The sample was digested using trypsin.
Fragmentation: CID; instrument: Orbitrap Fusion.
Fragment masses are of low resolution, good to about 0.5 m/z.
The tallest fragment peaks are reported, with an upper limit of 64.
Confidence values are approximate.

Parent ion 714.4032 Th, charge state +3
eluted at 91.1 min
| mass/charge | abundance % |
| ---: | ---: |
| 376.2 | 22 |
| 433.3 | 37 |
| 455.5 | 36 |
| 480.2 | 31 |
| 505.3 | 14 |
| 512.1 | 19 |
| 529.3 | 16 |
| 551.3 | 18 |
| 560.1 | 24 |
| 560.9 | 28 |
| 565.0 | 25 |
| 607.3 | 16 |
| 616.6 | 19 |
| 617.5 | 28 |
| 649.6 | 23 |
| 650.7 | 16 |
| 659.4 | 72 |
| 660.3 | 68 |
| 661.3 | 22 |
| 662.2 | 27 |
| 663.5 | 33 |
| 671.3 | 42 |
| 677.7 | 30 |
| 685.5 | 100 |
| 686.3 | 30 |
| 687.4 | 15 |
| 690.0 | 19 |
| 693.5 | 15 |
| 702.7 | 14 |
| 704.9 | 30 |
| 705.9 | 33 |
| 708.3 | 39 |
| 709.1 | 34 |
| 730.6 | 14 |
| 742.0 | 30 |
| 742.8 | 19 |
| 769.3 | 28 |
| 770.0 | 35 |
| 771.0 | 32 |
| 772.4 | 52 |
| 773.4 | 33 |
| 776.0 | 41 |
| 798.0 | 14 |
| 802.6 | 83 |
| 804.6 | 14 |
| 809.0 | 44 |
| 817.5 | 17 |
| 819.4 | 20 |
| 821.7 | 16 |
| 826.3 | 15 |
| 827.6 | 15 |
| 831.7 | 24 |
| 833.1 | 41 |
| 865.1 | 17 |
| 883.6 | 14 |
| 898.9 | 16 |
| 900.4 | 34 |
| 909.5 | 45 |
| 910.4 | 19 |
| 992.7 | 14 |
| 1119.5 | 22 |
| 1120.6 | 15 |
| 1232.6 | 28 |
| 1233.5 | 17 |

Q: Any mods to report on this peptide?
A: Yes: a TMT 6/10/11-plex tag on the N-terminus.

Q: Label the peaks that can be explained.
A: 455.5 -> y8++, 480.2 -> b2, 512.1 -> y9++, 551.3 -> b8-H2O++, 560.1 -> b8++, 659.4 -> y6, 662.2 -> y12++, 685.5 -> b10++, 708.3 -> precursor-H2O+++, 742.0 -> b11++, 772.4 -> y7, 773.4 -> y7 iso1, 819.4 -> b5, 831.7 -> y15++, 898.9 -> b14++, 900.4 -> y16++, 909.5 -> y8, 910.4 -> y8 iso1, 1119.5 -> b8, 1120.6 -> b8 iso1, 1232.6 -> b9, 1233.5 -> b9 iso1

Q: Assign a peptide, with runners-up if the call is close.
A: (+229.16)-IHPLENGEIHISLINGR - firm, 99%

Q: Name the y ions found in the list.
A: y6, y7, y8, y9, y12, y15 and y16.

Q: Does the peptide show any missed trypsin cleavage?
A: No missed sites.

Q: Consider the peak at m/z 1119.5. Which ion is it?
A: What appears at m/z 1119.5 is b8, namely the first 8 residues (IHPLENGE), charge 1+.